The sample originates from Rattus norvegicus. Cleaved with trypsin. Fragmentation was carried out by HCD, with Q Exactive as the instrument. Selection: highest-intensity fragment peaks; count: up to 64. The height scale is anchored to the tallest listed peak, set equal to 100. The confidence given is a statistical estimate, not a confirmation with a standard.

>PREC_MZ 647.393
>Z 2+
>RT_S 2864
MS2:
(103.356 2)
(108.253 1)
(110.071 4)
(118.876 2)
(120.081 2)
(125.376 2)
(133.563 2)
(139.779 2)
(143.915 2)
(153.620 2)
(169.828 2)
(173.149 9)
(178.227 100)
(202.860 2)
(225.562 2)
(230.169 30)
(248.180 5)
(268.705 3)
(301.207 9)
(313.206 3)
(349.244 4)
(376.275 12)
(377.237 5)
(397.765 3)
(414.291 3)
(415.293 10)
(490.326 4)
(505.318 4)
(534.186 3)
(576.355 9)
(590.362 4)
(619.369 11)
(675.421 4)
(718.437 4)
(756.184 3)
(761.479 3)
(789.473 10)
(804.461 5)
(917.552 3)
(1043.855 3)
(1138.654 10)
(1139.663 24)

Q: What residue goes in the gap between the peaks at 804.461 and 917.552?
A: Observed difference: 113.091. Matching residue: leucine or isoleucine (L/I). Residue mass: 113.084.

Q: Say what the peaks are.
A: 376.28 y1 +K(+229.16), 505.32 y2 +E, 576.36 y3 +A, 675.42 y4 +V, 804.46 y5 +E, 917.55 y6 +L, 377.24 b1 +(+229.16)-F, 490.33 b2 +L, 619.37 b3 +E, 718.44 b4 +V, 789.47 b5 +A, 349.24 a1, 761.48 a5, 120.08 immonium F, 230.17 tag ion

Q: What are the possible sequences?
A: (+229.16)-FLEVAEK(+229.16)
Confidence in the match: 0.99

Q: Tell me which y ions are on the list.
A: y1, y2, y3, y4, y5 and y6.